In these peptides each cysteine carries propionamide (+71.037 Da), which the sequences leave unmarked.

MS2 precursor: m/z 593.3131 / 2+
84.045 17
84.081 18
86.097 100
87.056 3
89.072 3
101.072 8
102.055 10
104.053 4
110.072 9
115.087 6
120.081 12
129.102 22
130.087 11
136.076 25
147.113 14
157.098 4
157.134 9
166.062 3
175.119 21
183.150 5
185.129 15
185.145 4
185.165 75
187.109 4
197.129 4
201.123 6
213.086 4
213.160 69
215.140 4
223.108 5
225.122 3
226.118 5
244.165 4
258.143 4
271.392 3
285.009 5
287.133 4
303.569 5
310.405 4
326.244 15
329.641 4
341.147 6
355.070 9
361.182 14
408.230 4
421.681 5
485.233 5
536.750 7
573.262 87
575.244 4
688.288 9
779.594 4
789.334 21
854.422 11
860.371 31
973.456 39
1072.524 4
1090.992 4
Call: IVLATDPDADR
Certainty: very likely, 90%
Mods: none
Error: +6.7 ppm
Intensity explained: 64%
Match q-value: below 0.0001
Species: Bos taurus
Order taken from the database: P7-D8, A9-D10
Ion assignments: imm. L/I (86.097); internal LA-CO (157.134); y1 (175.119); internal LA (185.129); a2 (185.165); internal DP (213.086); b2 (213.160); y5++ (287.133); b3 (326.244); y3 (361.182); y8-H2O++ (421.681); y5 (573.262); y6 (688.288); y7 (789.334); y8 (860.371); y9 (973.456); y10 (1072.524)

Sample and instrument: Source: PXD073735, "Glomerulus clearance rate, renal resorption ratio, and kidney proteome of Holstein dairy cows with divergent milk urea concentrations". Taxon: Bos taurus. Sample conditions: strain: German Holstein; material: kidney cortex and medulla; medium: total mixed ration, 15% crude protein. Digestion was done with trypsin. The instrument used was Q Exactive HF.